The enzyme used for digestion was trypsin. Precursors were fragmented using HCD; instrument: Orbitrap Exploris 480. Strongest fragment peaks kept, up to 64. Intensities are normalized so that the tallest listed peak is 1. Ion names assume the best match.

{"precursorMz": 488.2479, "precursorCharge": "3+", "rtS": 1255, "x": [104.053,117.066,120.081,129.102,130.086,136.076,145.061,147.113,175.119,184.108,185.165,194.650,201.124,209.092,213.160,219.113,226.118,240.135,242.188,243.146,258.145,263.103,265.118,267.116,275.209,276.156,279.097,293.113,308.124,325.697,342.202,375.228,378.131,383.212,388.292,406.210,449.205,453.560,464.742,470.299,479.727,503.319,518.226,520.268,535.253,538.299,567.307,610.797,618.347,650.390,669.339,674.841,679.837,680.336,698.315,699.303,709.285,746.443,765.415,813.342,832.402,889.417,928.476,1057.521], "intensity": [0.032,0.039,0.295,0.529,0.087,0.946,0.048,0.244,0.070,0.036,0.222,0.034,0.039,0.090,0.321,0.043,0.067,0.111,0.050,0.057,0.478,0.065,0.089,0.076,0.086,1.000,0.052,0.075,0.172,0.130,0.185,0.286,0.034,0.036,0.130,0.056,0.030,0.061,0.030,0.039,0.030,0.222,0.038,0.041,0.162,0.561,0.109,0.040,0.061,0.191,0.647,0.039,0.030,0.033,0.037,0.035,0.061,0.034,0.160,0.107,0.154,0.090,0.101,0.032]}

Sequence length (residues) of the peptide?
11 residues long.

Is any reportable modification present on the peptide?
No modifications to list.

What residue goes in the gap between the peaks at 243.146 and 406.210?
Here the gap is 163.064, a match for tyrosine (Y) with its residue mass of 163.063.

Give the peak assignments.
F immonium at 120.081 | y1-18 at 129.102 | y1-17 at 130.086 | Y immonium at 136.076 | y1 at 147.113 | y3(2+) at 194.650 | b2-17 at 226.118 | b2 at 243.146 | y2 at 275.209 | y5(2+) at 325.697 | internal-DFD at 378.131 | y6(2+) at 383.212 | y3 at 388.292 | b3 at 406.210 | y7(2+) at 464.742 | y4 at 503.319 | b4-17 at 518.226 | b4 at 535.253 | y9(2+) at 610.797 | y5 at 650.390 | y10(2+) at 674.841 | b5 at 698.315 | y6 at 765.415 | b6 at 813.342 | y7 at 928.476 | y8 at 1057.521

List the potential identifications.
NKYEYDFDLKK
Chance of being right: 99%

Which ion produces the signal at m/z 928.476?
That's y7 at m/z 928.476, in other words the last 7 residues (YDFDLKK), charge 1+.

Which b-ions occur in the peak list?
b2, b3, b4, b5 and b6.

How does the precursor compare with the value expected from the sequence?
From the calculated m/z, 488.2453, an error of +5.4 ppm follows.

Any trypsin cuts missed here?
Missed cleavages: 2; C-terminal to K2 and K10.